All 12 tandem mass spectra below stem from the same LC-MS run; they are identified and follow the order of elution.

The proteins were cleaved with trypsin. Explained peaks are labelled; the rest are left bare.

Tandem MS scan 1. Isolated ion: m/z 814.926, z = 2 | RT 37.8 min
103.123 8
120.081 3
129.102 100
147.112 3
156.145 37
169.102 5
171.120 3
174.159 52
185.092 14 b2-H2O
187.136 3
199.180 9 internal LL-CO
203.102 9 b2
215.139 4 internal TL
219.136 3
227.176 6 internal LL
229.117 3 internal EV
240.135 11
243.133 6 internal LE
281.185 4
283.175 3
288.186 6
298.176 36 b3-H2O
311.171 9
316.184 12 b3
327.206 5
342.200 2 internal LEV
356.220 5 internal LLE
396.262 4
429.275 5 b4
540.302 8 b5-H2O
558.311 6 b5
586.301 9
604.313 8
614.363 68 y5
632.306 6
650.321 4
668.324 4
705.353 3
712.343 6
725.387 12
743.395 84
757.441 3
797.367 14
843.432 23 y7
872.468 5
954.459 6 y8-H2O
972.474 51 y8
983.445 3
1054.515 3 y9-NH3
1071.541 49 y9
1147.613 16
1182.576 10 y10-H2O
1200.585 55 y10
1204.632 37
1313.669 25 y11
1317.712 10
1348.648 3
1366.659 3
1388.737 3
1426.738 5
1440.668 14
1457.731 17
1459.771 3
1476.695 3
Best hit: TTLLEVENDPTQLR (prob. 99%)
Bonds covered: 7 of 13
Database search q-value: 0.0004
Looks chimeric with: APAAIGPYSQAVLVDR [z=2] - b3 = 240.135, b4 = 311.171, y10 = 1147.613, y11 = 1204.632, y12 = 1317.712

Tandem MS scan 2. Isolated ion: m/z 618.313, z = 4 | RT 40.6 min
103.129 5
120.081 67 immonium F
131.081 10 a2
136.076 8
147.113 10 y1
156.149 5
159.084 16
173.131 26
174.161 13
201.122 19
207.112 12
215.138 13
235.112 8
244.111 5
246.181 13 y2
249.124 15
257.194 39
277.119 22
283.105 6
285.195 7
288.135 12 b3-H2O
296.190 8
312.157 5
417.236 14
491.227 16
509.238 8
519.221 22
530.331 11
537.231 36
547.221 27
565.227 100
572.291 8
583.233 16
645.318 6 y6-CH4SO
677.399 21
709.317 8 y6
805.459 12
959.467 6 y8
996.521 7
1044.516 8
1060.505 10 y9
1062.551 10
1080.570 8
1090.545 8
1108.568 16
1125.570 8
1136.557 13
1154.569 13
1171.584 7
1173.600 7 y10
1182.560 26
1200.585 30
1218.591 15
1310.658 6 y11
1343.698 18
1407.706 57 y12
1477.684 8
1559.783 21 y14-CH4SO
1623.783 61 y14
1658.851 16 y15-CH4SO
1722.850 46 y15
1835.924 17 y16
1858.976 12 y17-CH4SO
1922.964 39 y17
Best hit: ASFEISLVSEPHLTHLSNM(ox)DVK (prob. 99%)
Bonds covered: 12 of 21
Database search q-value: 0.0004

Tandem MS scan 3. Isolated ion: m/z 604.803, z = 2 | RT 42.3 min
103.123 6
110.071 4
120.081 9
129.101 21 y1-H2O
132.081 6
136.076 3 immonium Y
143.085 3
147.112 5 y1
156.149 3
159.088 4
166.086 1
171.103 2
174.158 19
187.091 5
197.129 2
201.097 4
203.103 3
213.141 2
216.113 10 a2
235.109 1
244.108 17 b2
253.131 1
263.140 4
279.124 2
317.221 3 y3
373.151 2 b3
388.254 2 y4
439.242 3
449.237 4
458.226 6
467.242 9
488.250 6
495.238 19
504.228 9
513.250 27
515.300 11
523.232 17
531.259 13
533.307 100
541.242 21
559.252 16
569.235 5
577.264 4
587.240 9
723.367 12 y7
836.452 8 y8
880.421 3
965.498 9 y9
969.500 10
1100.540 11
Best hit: GWEIGDYAGIK (prob. 99%)
Bonds covered: 6 of 10
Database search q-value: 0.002

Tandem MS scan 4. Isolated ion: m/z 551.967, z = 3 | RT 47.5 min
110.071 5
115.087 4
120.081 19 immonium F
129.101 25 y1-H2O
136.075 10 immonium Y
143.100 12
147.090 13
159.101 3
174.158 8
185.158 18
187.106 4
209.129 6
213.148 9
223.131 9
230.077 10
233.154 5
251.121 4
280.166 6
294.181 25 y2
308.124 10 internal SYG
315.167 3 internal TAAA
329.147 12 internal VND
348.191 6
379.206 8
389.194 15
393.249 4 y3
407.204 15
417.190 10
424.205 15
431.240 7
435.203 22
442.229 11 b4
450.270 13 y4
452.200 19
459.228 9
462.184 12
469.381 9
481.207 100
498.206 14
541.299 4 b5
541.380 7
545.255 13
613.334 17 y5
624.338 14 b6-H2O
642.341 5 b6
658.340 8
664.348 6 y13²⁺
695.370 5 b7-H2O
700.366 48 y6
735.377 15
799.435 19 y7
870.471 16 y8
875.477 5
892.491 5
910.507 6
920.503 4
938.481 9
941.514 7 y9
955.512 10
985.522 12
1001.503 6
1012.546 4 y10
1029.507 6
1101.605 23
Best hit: IVNDVTAAAVSYGVFK (prob. 99%)
Bonds covered: 12 of 15
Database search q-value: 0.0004

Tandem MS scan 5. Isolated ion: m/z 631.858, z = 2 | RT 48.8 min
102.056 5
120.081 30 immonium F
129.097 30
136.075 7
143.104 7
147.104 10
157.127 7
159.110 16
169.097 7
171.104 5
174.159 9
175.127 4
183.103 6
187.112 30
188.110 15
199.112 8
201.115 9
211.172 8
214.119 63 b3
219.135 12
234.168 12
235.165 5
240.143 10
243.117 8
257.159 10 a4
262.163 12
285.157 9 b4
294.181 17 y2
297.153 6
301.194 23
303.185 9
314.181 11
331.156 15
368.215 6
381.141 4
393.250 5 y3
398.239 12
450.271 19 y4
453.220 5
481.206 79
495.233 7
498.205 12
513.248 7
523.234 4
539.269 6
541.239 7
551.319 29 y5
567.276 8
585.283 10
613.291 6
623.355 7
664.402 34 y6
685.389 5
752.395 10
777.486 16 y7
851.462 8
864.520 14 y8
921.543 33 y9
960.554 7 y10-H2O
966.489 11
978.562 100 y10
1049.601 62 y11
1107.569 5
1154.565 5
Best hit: GGVAGGSILTGVFK (prob. 99%)
Bonds covered: 10 of 13
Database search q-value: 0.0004

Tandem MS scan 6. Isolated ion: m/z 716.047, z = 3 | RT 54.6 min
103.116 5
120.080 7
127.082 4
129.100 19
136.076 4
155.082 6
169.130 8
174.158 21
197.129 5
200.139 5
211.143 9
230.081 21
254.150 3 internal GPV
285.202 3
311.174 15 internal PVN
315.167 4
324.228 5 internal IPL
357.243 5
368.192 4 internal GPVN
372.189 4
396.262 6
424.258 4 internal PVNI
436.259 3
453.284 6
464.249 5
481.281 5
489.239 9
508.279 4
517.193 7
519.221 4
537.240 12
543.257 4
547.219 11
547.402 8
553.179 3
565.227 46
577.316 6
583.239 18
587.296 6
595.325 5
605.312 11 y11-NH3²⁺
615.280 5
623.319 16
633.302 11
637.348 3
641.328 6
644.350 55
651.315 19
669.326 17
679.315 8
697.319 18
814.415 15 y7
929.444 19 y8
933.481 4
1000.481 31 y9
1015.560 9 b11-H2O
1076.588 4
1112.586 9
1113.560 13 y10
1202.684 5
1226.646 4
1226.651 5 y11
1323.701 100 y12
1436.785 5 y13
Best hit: DGGLGPVNIPLIADTNHSLSR (prob. 90%)
Bonds covered: 7 of 20
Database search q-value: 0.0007

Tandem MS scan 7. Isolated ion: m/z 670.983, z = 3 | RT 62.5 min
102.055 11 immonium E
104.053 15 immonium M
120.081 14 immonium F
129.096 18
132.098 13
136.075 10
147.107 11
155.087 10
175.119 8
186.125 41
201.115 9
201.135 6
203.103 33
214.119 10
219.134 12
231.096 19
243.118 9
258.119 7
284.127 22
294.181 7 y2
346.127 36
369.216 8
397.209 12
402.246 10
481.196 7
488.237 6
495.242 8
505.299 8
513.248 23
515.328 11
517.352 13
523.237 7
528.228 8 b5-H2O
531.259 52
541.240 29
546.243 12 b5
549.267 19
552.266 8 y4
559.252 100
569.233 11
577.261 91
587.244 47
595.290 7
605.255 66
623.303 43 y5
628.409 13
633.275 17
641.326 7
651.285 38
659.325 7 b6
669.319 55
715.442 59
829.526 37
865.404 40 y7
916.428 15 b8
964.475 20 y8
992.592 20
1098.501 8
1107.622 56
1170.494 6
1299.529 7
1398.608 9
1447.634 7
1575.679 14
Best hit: LSSEEIEQMVNQAEEFK (prob. 90%)
Bonds covered: 8 of 16
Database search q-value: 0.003

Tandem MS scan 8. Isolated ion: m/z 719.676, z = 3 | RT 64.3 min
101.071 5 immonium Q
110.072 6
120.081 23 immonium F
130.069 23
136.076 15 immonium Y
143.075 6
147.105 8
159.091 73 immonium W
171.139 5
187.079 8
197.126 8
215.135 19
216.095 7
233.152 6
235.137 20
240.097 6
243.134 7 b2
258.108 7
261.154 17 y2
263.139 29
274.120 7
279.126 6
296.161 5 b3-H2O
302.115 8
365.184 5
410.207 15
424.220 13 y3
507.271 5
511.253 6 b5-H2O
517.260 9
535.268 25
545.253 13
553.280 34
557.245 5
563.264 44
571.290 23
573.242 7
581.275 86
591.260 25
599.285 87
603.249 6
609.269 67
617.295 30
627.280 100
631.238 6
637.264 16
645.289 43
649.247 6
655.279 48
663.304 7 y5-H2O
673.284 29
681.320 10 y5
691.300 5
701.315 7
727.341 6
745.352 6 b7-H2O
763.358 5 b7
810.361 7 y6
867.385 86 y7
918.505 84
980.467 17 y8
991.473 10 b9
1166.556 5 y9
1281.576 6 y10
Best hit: ELASQSFIDWIGEEQYNK (prob. 99%)
Bonds covered: 10 of 17
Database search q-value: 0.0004

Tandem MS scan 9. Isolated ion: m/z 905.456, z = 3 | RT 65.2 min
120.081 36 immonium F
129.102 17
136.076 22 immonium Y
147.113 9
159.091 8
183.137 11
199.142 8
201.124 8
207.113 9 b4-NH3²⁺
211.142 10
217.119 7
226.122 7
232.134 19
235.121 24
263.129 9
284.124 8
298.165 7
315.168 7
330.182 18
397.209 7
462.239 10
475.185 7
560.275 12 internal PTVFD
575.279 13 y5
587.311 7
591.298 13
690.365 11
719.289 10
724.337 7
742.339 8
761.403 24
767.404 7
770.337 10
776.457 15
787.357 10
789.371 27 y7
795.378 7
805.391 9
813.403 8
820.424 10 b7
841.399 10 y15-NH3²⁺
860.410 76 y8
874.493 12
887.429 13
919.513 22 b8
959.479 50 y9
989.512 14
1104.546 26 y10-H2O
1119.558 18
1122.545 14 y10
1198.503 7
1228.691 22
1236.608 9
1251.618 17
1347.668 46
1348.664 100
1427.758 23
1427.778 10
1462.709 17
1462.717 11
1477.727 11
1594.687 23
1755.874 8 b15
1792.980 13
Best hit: GKFPQVYVPTVFDNYVADVEVDGR (prob. 90%)
Bonds covered: 7 of 23
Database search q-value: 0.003

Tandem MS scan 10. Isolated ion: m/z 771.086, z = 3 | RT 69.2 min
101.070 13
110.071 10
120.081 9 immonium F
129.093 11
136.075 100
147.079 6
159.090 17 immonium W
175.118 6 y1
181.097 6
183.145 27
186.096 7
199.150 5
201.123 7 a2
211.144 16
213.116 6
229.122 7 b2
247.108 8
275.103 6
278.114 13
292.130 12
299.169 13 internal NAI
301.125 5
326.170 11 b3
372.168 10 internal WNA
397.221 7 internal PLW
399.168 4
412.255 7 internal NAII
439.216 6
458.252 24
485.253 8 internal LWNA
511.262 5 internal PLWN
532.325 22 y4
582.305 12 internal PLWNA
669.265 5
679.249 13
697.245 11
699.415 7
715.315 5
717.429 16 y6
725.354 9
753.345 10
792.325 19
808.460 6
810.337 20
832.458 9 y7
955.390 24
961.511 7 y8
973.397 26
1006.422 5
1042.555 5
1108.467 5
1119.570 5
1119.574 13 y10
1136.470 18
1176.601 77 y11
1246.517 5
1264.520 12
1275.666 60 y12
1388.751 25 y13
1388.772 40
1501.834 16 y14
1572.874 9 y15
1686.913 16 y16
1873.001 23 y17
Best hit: LDPLWNAIIVGGTEDGKPFLR (prob. 99%)
Bonds covered: 15 of 20
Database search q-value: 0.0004

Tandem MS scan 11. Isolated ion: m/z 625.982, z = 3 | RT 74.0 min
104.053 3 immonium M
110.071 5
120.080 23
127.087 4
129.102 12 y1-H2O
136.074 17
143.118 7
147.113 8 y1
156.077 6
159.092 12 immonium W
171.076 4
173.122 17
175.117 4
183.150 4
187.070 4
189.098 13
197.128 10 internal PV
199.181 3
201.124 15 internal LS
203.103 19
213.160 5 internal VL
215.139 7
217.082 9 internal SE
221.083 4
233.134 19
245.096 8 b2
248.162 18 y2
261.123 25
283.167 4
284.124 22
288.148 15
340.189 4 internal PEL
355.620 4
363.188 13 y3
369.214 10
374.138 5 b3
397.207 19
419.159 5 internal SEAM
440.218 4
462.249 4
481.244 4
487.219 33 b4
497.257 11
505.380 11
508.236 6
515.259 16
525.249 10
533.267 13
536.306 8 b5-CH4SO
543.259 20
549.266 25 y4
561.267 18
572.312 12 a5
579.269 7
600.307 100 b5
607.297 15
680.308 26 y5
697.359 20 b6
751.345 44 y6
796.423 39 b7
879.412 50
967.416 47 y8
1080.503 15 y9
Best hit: M(ox)PELIPVLSEAMWDTK (prob. 99%)
Bonds covered: 13 of 15
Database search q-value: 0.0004

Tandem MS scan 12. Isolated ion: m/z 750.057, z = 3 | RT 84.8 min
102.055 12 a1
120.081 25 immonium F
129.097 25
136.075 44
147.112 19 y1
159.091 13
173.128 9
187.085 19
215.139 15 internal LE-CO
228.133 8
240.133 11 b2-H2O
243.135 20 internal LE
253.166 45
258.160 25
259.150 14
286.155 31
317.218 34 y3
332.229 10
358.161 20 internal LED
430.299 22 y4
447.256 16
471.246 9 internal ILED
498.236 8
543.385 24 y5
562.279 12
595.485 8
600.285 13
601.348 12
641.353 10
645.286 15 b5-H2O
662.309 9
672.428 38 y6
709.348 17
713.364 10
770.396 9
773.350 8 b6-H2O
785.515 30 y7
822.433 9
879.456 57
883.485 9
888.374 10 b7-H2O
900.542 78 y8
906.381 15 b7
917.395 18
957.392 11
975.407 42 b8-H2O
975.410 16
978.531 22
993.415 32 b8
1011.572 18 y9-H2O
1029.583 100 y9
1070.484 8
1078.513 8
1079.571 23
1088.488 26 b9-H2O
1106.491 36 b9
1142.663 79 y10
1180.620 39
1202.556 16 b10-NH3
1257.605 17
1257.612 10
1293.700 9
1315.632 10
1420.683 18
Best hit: EKEEFQDSILEDLELLGIK (prob. 99%)
Bonds covered: 11 of 18
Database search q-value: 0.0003
Looks chimeric with: VWLSFTHDTDILNYLTTVGLFDDGKK [z=4] - b2 = 286.155, y3 = 332.229, y4 = 447.256, y5 = 562.279, y6 = 709.348, y7 = 822.433, y8 = 879.456, y10 = 1079.571, y11 = 1180.620, y12 = 1293.700, b11 = 1315.632